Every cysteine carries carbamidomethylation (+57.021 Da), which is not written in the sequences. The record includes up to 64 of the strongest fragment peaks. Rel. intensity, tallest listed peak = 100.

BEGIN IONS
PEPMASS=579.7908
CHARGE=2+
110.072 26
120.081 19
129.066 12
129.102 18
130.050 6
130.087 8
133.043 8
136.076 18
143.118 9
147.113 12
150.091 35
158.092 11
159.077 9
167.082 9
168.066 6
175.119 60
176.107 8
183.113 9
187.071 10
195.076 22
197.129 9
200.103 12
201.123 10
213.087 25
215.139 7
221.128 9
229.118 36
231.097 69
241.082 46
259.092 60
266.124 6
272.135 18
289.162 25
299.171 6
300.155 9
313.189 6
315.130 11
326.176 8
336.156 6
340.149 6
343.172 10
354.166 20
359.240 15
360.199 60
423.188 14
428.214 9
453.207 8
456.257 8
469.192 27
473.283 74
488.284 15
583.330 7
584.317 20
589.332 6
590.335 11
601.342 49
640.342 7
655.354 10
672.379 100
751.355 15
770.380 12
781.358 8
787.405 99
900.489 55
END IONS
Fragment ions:
y1 175.119
y2 289.162
y3 360.199
y4 473.283
y5 601.342
y6 672.379
y7 787.405
y8 900.489
b2 259.092
y1-NH3 158.092
y2-NH3 272.135
y3-NH3 343.172
y4-NH3 456.257
y5-NH3 584.317
y6-NH3 655.354
y7-NH3 770.380
b2-H2O 241.082
b3-H2O 354.166
b4-H2O 469.192
a2 231.097
int(DA-CO) 159.077
int(DA) 187.071
int(AQ) 200.103
int(LD-CO) 201.123
int(LD) 229.118
int(LAN) 299.171
int(LDA) 300.155
int(AQL) 313.189
int(DAQ) 315.130
int(LDAQ) 428.214
Leading candidate: EELDAQLANR
Assignment confidence: secure
Alternative assignments: none found
Mods: none | Formula: C47H79N15O19 | Monoisotopic mass: 1157.5677 Da | Mass error: -0.5 ppm | Share of listed intensity explained: 70% | Bond coverage: 8 of 9 | Residues the ladder does not order: none

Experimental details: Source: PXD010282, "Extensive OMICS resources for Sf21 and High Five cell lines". Species listed for the study: Spodoptera frugiperda and Trichoplusia ni. Sample conditions: strain: Sf21; material: cells; extract: tryptic peptides, high pH reversed-phase prefractionated; method: MaxQuant Andromeda peak list, HCD FTMS. Digest: trypsin. Multiply charged fragments may be listed at their singly charged m/z, since the data were charge-deconvoluted.